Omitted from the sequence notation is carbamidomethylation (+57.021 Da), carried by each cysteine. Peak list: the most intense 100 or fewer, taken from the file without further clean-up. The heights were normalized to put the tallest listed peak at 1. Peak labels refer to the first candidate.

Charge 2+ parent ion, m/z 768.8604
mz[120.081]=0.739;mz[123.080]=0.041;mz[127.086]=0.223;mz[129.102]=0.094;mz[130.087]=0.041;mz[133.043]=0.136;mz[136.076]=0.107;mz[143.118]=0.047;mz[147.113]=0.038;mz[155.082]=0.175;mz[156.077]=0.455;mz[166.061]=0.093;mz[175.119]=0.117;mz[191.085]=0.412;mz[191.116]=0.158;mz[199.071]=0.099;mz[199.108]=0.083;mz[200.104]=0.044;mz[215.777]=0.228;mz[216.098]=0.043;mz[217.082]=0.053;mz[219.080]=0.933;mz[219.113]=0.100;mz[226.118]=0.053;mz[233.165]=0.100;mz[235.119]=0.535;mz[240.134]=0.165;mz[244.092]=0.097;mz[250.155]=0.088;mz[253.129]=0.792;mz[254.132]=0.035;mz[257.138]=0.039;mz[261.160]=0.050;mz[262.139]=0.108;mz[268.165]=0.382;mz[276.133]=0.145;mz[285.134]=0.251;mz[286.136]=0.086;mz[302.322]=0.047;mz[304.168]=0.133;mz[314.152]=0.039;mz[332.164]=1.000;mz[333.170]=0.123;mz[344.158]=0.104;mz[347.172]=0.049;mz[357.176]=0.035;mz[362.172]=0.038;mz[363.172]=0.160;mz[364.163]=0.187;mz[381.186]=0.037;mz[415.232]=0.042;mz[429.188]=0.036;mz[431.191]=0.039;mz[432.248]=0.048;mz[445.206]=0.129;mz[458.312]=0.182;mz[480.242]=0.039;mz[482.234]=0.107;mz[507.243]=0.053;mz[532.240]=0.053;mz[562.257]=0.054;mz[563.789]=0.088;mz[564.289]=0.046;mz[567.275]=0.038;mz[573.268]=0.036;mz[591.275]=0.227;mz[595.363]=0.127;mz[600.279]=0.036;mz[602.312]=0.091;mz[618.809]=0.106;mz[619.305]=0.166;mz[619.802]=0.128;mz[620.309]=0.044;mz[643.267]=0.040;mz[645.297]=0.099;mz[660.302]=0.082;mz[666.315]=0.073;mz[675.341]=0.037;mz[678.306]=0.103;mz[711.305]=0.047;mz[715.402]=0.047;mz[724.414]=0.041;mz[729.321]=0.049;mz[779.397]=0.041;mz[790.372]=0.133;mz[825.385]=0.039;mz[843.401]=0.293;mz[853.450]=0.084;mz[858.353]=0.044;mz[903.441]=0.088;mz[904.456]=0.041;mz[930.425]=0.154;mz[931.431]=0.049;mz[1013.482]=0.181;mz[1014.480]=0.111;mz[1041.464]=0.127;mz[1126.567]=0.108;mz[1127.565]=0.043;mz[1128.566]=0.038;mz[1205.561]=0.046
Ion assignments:
mz,ion
156.077,y1 +H
253.129,y2 +P
381.186,y3 +Q
482.234,y4 +T
645.297,y5 +Y
843.401,y7 +PT
930.425,y8 +S
1205.561,y10 +FQ
219.080,b2 +M[+15.9949]A
332.164,b3 +L
235.119,y2-H2O
364.163,y3-NH3
729.321,y6-NH3
825.385,y7-H2O
1041.464,y9-NH3
155.082,b2-CH4SO
268.165,b3-CH4SO
314.152,b3-H2O
415.232,b4-CH4SO
191.085,a2
304.168,a3
199.108,PT internal
216.098,QS internal
226.118,QP internal
233.165,LF-CO internal
261.160,LF internal
276.133,FQ internal
344.158,PTY-H2O internal
362.172,PTY internal
591.275,PTYTQ internal
120.081,F immonium
136.076,Y immonium
254.132,y2 isotope
333.170,b3 isotope
931.431,y8 isotope
Peptide call: M[+15.9949]ALFQSPTYTQPH [very strong, 99%]
Modifications: oxidation on M1; Formula: C69H101N17O21S; Error: -1.1 ppm; Matched intensity: 59%; Cleavages seen: 9 of 12; Protein match: Uromodulin (Umod, Q91X17); Residues: 461-473; Measured neutral mass: 1535.706 Da; Peptide ends: one end was not made by the enzyme

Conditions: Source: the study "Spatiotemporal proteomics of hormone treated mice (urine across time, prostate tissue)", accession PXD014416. In terms of species, the sample is from Mus musculus. Conditions of this sample: material: urine; treatment: untreated (before hormone pellet); time: 0 weeks. Cleavage enzyme: trypsin. Fragmentation was carried out by HCD, with Q Exactive as the instrument.